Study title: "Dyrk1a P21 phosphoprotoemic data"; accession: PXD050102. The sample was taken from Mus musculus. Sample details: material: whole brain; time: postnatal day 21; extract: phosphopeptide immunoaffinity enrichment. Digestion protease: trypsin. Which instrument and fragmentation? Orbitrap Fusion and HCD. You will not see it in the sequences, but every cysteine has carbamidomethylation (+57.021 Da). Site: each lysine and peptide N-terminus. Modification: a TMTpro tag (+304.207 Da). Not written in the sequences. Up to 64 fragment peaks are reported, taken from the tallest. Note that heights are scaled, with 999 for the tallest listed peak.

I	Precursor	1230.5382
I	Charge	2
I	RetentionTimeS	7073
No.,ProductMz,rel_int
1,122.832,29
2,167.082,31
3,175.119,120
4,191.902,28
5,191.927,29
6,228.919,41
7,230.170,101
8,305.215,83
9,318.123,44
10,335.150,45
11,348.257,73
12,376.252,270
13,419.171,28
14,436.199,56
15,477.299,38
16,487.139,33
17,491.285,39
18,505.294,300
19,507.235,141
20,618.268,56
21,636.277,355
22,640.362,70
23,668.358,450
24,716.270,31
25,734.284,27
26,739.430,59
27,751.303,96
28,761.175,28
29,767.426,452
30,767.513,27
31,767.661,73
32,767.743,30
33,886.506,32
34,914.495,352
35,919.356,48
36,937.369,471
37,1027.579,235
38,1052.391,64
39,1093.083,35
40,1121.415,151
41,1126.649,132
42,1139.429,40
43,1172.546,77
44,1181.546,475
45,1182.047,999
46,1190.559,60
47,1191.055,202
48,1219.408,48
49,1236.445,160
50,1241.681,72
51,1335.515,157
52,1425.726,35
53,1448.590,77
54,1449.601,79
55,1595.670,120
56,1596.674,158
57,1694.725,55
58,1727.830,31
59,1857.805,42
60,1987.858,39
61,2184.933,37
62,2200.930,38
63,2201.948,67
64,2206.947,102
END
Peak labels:
y(1) +R 175.119
y(2) +C 335.150
y(3) +T 436.199
y(4) +A 507.235
y(5) +E 636.277
y(6) +D 751.303
y(8) +GE 937.369
y(9) +D 1052.391
b(1) +A 376.252
b(2) +E 505.294
b(3) +Y 668.358
b(4) +V 767.426
b(5) +F 914.495
b(6) +I 1027.579
b(7) +V 1126.649
b(8) +D 1241.681
y(2)-NH3 318.123
y(3)-NH3 419.171
y(5)-H2O 618.268
y(6)-NH3 734.284
y(8)-H2O 919.356
y(10)-H3PO4 1121.415
y(11)-H3PO4 1236.445
y(12)-H3PO4 1335.515
y(13)-H3PO4 1448.590
y(14)-H3PO4 1595.670
y(15)-H3PO4 1694.725
y(16)-H3PO4 1857.805
b(10)-H3PO4 1425.726
a(1) 348.257
a(2) 477.299
a(3) 640.362
a(4) 739.430
a(5) 886.506
precursor-H3PO4++ 1181.546
intact tag 305.215
precursor-H3PO4++ isotope 1182.047
y(13)-H3PO4 isotope 1449.601
y(14)-H3PO4 isotope 1596.674
Leading candidate: AEYVFIVDS(ph)DGEDEATCR
ID confidence: 0.99
PTMs: phosphorylation on S9
Theoretical neutral mass: 2459.0524 Da
Mass error: +3.8 ppm
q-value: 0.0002